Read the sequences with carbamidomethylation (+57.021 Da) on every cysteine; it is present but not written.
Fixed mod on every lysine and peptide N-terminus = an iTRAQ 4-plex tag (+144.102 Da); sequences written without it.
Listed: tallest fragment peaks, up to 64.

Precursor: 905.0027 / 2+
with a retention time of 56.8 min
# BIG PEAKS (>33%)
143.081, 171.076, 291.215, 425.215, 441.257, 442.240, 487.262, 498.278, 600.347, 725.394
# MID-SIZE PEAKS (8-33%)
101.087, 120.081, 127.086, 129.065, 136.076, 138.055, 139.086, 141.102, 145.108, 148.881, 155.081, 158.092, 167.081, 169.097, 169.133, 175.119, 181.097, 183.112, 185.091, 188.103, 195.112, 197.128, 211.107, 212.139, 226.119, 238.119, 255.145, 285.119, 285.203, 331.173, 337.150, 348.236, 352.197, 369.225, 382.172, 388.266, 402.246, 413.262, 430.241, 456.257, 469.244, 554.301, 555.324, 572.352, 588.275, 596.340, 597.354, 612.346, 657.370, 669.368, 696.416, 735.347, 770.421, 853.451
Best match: PAQGVVTTLENVSPPR [secure]
Calculated mass: 1807.9914 Da
Mass error: -0.3 ppm
Intensity explained: 17%
Bond coverage: 8 of 15
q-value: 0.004
Protein: Fibronectin (FN1, P02751)
Taxon: Homo sapiens
Observed mass: 1807.991 Da
Order taken from the database: P1-Q3, T7-E10
Interpreted peaks: 175.119 -> y1, 369.225 -> y3, 456.257 -> y4, 555.324 -> y5, 669.368 -> y6, 441.257 -> b3, 498.278 -> b4, 696.416 -> b6, 158.092 -> y1-NH3, 255.145 -> y2-NH3, 352.197 -> y3-NH3, 285.203 -> a2, 413.262 -> a3, 145.108 -> tag ion

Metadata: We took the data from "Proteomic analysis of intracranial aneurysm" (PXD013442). This one is from Homo sapiens. Sample conditions: material: brain vessel tissue; groups in itraq mix: control and three intracranial aneurysm subgroups (pooled). The sample was digested using trypsin. Run on LTQ Orbitrap, fragmented with HCD.